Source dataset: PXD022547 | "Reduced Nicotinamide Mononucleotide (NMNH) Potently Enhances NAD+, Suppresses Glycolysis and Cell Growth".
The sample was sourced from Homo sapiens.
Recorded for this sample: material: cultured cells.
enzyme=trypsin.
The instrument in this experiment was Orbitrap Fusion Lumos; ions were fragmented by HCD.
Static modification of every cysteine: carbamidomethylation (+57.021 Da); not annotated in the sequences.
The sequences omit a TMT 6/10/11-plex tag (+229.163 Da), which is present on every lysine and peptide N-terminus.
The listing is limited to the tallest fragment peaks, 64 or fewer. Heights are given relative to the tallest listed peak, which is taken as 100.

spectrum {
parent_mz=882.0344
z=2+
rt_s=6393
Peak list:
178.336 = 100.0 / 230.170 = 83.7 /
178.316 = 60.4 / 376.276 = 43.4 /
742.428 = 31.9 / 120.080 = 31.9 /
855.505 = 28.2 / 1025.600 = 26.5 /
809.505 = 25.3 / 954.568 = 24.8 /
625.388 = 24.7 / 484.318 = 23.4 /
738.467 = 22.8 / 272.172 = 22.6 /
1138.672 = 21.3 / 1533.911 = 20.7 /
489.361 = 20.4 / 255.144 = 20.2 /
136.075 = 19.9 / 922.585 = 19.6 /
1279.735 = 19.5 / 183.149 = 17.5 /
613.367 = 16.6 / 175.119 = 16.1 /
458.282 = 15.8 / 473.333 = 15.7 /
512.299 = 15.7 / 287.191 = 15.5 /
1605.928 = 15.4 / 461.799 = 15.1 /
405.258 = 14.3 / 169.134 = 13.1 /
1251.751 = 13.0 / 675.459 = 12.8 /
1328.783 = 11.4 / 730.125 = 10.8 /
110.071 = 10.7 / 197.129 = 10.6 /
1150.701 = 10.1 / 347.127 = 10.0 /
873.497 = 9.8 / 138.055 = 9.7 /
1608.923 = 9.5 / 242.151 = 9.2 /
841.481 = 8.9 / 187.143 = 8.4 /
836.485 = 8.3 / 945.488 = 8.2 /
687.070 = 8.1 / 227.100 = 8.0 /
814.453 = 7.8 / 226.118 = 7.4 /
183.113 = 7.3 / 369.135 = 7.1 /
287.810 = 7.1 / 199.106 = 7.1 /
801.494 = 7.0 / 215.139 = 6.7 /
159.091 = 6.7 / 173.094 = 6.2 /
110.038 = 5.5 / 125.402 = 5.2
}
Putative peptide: GPQLLALVEEVLPR (99%)
Molecular formula: C78[13C]4H140N19[15N]O22
Precursor mass error: -0.7 ppm
Cleavages seen: 10 of 13
Protein match: Podocalyxin-like protein 2 (PODXL2, Q9NZ53)
Organism: Homo sapiens
Order not fixed by the main ion series: P2-Q3, V8-E9, V11-L12
Peak identities: {"y1": 175.119, "whole tag": 230.170, "y2-17": 255.144, "y2": 272.172, "b1": 287.191, "y4": 484.318, "b3": 512.299, "y5": 613.367, "b4": 625.388, "b5": 738.467, "b6": 809.505, "y7": 841.481, "b7": 922.585, "y8": 954.568, "y9": 1025.600, "y10": 1138.672, "b9": 1150.701, "y11": 1251.751, "b10": 1279.735}